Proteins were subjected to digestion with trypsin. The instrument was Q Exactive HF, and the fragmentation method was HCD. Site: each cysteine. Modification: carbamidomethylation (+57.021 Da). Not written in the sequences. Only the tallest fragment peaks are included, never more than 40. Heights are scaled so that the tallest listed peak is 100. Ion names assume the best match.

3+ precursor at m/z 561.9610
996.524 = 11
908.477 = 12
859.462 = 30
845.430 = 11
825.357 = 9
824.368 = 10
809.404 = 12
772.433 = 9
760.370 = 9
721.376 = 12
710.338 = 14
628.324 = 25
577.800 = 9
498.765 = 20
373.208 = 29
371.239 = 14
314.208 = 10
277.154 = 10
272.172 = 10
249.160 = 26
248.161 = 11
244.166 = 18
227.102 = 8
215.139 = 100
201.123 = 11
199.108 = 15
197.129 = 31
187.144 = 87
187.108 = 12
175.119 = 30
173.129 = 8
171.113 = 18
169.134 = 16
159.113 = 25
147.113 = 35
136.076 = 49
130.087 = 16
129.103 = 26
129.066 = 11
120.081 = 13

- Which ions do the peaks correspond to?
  [(215.139, "a2"), (859.462, "y8"), (175.119, "y1"), (628.324, "y12^2"), (498.765, "y9^2"), (371.239, "y3"), (721.376, "y14^2"), (996.524, "y9"), (772.433, "y7"), (577.800, "y11^2")]

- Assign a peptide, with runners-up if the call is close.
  {"EISVTSAHSNSSLPVR": "very strong"}

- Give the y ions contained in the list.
  y1, y3, y7, y8, y9, y11, y12 and y14.

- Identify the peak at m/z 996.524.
  m/z: 996.524 | Ion: y9 | Description: the last 9 residues (HSNSSLPVR), charge 1+

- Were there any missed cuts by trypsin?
  None were missed.

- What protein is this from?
  Uncharacterized protein ZK512.8 (ZK512.8, P34646, Caenorhabditis elegans), residues 93 to 108.